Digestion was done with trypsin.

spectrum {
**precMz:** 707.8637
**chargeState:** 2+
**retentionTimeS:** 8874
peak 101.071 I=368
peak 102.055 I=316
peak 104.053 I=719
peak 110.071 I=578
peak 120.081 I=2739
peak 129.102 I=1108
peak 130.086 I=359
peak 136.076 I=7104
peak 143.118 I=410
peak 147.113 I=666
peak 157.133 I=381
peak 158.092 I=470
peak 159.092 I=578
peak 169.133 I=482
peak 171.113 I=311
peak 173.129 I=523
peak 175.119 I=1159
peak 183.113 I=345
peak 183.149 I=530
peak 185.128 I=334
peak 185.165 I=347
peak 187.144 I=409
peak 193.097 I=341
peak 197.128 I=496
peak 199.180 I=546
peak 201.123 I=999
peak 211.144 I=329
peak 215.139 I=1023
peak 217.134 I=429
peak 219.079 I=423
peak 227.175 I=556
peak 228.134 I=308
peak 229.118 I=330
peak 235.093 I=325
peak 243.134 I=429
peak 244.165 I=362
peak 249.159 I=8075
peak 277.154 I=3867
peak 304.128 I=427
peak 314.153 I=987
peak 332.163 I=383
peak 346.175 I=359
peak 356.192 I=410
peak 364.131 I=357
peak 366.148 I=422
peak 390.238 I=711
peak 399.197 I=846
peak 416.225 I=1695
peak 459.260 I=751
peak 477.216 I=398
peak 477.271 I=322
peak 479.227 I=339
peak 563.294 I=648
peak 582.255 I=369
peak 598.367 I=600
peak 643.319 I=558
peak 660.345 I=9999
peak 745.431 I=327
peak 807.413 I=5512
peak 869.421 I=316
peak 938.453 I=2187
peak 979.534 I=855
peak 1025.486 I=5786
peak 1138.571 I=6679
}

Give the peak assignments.
175.119 [y1 +R], 416.225 [y4 +PSG], 563.294 [y5 +F], 660.345 [y6 +P], 807.413 [y7 +F], 938.453 [y8 +M], 1025.486 [y9 +S], 1138.571 [y10 +L], 277.154 [b2 +YI], 390.238 [b3 +L], 477.271 [b4 +S], 158.092 [y1-NH3], 399.197 [y4-NH3], 643.319 [y6-NH3], 459.260 [b4-H2O], 249.159 [a2], 173.129 [LS-CO internal], 183.113 [LS-H2O internal], 199.180 [IL-CO internal], 201.123 [LS internal], 219.079 [SM internal], 227.175 [IL internal], 314.153 [LSM-H2O internal], 332.163 [LSM internal], 366.148 [SMF internal], 104.053 [imm(M)], 120.081 [imm(F)], 136.076 [imm(Y)]

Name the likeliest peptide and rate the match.
YILSMFPFPSGR (99%)

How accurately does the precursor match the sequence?
A theoretical m/z of 707.8630 puts the error at +1.0 ppm.

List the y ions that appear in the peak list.
y1, y4, y5, y6, y7, y8, y9 and y10.

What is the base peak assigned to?
m/z: 660.345 | Ion: y6 | Description: the last 6 residues (PFPSGR), charge 1+